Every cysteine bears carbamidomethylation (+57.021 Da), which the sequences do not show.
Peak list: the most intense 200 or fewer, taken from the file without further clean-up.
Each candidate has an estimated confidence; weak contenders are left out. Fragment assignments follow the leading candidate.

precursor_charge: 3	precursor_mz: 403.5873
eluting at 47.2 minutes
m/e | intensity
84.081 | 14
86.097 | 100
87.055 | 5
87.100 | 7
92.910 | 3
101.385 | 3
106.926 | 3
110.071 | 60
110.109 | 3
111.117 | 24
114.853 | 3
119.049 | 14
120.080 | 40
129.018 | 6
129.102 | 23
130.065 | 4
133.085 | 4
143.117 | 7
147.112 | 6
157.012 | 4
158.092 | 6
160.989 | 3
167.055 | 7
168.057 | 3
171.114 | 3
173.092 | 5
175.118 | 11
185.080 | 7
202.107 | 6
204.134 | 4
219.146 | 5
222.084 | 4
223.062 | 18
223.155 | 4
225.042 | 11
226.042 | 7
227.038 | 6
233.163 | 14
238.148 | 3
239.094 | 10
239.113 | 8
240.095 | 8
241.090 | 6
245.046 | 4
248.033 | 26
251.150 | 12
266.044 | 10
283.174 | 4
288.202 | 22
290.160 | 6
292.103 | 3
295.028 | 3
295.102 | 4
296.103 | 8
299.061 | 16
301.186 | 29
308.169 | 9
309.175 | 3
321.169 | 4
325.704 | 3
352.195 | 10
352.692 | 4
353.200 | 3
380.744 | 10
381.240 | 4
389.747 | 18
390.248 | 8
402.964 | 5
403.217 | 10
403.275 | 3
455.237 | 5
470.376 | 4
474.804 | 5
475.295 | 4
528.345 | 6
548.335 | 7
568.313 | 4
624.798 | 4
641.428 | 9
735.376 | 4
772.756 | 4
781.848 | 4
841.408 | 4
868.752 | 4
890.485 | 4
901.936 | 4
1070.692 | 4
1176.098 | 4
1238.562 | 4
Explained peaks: 147.112: y1 +K; 204.134: y2 +G; 301.186: y3 +P; 528.345: y5 +VK; 641.428: y6 +L; 389.747: y7^2 +H; 474.804: y9^2 +GL; 548.335: y10^2 +F; 568.313: b5; 129.102: y1-H2O; 283.174: y3-H2O; 381.240: y7-NH3^2; 233.163: a2; 308.169: int. GLH; 455.237: int. FGLH; 84.081: imm. K-NH3; 86.097: imm. L/I; 110.071: imm. H; 120.080: imm. F; 87.100: imm. L/I iso1; 309.175: int. GLH iso1; 390.248: y7^2 iso1
ID: LFGLHLVKPGK, near certain
Modifications: none | Molecular formula: C59H97N15O12 | Calculated mass: 1207.7441 Da | Precursor error: -3.3 ppm | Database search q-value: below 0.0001 | Source protein: HEPN domain-containing protein (NITMOv2_0577, A0A0K2G7T1) | Residues: 68-78 | Measured neutral mass: 1207.740 Da | Order taken from the database: G3-L4, V7-K8

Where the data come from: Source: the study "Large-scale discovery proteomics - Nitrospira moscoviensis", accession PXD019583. Taxon: Nitrospira moscoviensis. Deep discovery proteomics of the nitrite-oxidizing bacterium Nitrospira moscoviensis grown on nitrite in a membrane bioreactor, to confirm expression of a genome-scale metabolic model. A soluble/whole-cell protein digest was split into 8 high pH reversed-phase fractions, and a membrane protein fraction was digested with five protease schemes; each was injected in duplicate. Experimental condition: run type: fraction series; strain: M-1; genome: NZ_CP011801.1; material: cells; medium: NOB mineral salts medium with nitrite; setting: membrane bioreactor, steady state; extract: soluble protein fraction, high pH reversed-phase fractionated; fraction: high pH fraction 8. Digested with trypsin. The instrument was Q Exactive.